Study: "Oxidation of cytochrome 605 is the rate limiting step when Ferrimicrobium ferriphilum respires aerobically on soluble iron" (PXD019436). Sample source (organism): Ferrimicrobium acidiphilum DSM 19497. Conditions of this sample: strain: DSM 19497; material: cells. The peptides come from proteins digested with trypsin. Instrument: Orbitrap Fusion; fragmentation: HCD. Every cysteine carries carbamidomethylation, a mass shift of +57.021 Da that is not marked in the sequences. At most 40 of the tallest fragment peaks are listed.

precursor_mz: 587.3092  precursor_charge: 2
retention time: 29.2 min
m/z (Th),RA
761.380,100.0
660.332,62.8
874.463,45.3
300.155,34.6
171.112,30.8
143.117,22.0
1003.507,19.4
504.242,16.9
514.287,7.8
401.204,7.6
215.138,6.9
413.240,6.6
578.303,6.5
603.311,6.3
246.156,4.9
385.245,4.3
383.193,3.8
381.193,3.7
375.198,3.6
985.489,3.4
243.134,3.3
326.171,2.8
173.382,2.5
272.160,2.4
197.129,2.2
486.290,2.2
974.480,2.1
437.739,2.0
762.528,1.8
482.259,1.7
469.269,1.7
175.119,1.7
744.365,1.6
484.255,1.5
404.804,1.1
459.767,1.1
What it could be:
1) GLEITGVEEAR - very high
Chemical formula: C49H84N14O19
Monoisotopic mass: 1172.6037 Da
Mass error: +0.1 ppm
Intensity explained: 95%
Bonds covered: 9 of 10
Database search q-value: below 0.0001
Protein match: Phosphoribosylamine--glycine ligase (purD, A0A0D8FVE0)
Location: 331-341
Stretches of unproven order: G1-L2
Marked peaks:
- a(2), 143.117
- b(2), 171.112
- y(1), 175.119
- internal IT-H2O, 197.129
- internal IT, 215.138
- internal LE, 243.134
- y(2), 246.156
- a(3), 272.160
- b(3), 300.155
- y(3), 375.198
- y(7)++, 381.193
- a(4), 385.245
- internal EITG, 401.204
- b(4), 413.240
- y(8)++, 437.739
- a(5), 486.290
- y(4), 504.242
- b(5), 514.287
- prec-H2O++, 578.303
- y(5), 603.311
- y(6), 660.332
- y(7), 761.380
- y(8), 874.463
- y(9)-H2O, 985.489
- y(9), 1003.507